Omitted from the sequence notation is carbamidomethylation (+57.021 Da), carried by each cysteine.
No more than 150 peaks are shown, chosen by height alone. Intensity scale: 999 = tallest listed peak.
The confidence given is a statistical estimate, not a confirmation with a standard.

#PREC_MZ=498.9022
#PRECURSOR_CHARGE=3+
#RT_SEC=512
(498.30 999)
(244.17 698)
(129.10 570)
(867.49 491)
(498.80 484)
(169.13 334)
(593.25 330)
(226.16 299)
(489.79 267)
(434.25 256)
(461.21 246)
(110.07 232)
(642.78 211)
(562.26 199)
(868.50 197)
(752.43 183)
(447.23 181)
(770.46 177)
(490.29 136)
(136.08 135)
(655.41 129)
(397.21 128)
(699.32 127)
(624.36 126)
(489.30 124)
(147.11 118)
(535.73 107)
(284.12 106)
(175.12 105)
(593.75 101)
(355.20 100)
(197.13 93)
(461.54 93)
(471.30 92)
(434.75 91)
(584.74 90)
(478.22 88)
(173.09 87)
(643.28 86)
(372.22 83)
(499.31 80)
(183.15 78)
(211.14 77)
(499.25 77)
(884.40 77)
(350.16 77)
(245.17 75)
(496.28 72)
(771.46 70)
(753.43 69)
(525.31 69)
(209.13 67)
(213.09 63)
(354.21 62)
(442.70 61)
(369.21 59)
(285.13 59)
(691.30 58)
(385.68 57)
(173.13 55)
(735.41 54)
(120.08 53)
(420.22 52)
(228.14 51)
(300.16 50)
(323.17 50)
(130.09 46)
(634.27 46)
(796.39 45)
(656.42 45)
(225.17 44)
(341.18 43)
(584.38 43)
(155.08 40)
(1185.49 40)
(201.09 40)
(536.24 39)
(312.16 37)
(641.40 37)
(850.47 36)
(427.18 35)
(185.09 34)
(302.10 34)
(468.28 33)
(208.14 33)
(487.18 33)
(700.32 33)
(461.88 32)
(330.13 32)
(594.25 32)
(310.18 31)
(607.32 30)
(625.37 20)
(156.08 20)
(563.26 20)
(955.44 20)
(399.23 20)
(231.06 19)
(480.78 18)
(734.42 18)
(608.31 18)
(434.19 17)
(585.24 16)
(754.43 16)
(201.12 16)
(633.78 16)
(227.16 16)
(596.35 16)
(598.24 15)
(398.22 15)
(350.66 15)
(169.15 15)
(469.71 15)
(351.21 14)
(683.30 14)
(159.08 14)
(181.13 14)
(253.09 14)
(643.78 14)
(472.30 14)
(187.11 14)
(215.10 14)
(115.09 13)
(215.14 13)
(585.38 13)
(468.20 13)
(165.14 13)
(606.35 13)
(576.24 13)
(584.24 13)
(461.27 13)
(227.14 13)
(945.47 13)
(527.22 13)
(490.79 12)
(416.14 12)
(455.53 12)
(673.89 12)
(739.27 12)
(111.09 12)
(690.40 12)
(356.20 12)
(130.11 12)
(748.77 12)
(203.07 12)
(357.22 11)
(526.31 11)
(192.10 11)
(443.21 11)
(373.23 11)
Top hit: LPVDDANAHDGSQR (confidence 0.99)
Molecular formula: C60H95N21O24
Calculated monoisotopic mass: 1493.6859 Da
Precursor error: -0.7 ppm
Matched intensity: 26%
Cleavages seen: 11 of 13
Protein: Lipoprotein (MXAN_2624, Q1D930)
Position in protein: 162-175
Taxon: Myxococcus xanthus
Precursor neutral mass: 1493.685 Da
Residues whose order the peaks leave open: G11-Q13
Marked peaks: y1 175.12; y4 447.23; y5 562.26; y6 699.32; y6^2+ 350.16; y7^2+ 385.68; y8 884.40; y8^2+ 442.70; y9 955.44; y9^2+ 478.22; y10^2+ 535.73; y11 1185.49; y11^2+ 593.25; y12^2+ 642.78; y13^3+ 461.21; b2 211.14; b8 796.39; y8-NH3^2+ 434.19; y9-NH3^2+ 469.71; y10-NH3^2+ 527.22; y11-H2O^2+ 584.24; y11-NH3^2+ 584.74; y12-H2O^2+ 633.78; y12-NH3^2+ 634.27; a2 183.15; internal DDA 302.10; internal PVD 312.16; internal VDD 330.13; internal DDAN 416.14; internal PVDD 427.18; immonium H 110.07; y6^2+ isotope 350.66; y8^2+ isotope 443.21; y13^3+ isotope 461.54; y13^3+ 2nd isotope 461.88; y10^2+ isotope 536.24; y5 isotope 563.26; y11-NH3^2+ isotope 585.24; y11^2+ isotope 593.75; y11^2+ 2nd isotope 594.25; y12^2+ isotope 643.28; y12^2+ 2nd isotope 643.78; y6 isotope 700.32
Another precursor seems to contribute: KPDAIVQPK/2 at m/z 498.30, with y1 147.11; b2 226.16; y2 244.17; b3 341.18; y3 372.22; y4 471.30; y5 584.38; y6 655.41; b7 752.43; y8 867.49

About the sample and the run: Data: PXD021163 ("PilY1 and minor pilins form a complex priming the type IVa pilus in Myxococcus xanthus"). Sample origin: Myxococcus xanthus DK 1622. Sample details: strain: DK1622 derivative. Protease used: trypsin. The instrument used was Q Exactive.